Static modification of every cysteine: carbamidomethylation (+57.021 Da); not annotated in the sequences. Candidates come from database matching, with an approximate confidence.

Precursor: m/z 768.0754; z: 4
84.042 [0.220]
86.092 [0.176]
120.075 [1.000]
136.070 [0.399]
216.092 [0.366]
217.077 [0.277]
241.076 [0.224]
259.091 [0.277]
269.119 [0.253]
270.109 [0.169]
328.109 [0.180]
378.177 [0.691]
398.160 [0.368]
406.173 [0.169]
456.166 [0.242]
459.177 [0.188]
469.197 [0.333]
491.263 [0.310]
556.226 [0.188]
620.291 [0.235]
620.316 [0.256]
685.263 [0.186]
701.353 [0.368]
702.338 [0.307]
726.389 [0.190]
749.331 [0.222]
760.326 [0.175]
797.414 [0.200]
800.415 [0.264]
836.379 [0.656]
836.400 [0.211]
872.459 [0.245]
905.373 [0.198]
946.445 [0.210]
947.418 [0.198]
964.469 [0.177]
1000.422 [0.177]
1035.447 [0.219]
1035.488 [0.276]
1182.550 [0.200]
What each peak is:
- y(3)+ +CAK, 378.177
- y(4)+ +L, 491.263
- y(5)+ +E, 620.316
- y(7)+ +SE, 836.379
- y(9)+ +AQ, 1035.488
- y(10)+ +F, 1182.550
- y(17)++, 1000.422
- b(8)+, 760.326
- y(8)-H2O+, 946.445
- y(8)-NH3+, 947.418
- b(3)-H2O+, 270.109
- b(4)-H2O+, 398.160
- b(5)-H2O+, 469.197
- b(6)-H2O+, 556.226
- b(9)-H2O+, 905.373
What it could be: {"EGTQASEGYFSQSQEEEFAQSEELCAK": "90%"}
Formula: C128H189N33O53S
Precursor mass error: -3.4 ppm
Matched intensity: 39%
Protein: Drebrin (DBN1, Q16643)
Protein positions: 589-615
Protein's organism: Homo sapiens

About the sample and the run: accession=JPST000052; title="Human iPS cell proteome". Sample source (organism): Homo sapiens. The proteins underwent trypsin digestion. Instrument of acquisition: TripleTOF 5600.